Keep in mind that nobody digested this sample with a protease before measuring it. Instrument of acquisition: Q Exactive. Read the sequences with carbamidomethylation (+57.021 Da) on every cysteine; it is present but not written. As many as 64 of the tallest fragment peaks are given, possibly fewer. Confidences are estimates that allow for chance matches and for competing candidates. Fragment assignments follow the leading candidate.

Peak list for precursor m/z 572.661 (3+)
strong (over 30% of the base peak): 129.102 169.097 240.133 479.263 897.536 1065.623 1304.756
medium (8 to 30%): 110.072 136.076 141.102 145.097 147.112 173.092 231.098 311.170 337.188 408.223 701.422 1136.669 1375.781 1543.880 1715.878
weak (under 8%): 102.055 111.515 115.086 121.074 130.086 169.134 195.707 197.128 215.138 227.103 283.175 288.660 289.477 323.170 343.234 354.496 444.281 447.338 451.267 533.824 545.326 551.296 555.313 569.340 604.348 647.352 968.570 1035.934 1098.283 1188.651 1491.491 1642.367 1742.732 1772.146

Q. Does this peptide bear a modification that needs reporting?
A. The answer is no.

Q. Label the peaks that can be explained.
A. 147.112 (y1 +K); 343.234 (y3 +PV); 444.281 (y4 +T); 701.422 (y6 +EK); 897.536 (y8 +PV); 968.570 (y9 +A); 1065.623 (y10 +P); 1136.669 (y11 +A); 604.348 (y12(2+) +A); 1304.756 (y13 +P); 1375.781 (y14 +A); 1543.880 (y16 +PA); 173.092 (b2 +TA); 129.102 (y1-18); 130.086 (y1-17); 323.170 (b4-18); 145.097 (a2); 141.102 (internal AP-28); 169.097 (internal AP); 169.134 (internal PV-28); 197.128 (internal PV); 240.133 (internal APA); 311.170 (internal APAA); 337.188 (internal PAAP); 408.223 (internal PAAPA); 479.263 (internal PAAPAA); 555.313 (internal PVEKT); 102.055 (imm E)

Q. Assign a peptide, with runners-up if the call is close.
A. TAPAAPAAPAPVEKTPVK
Match probability: 99%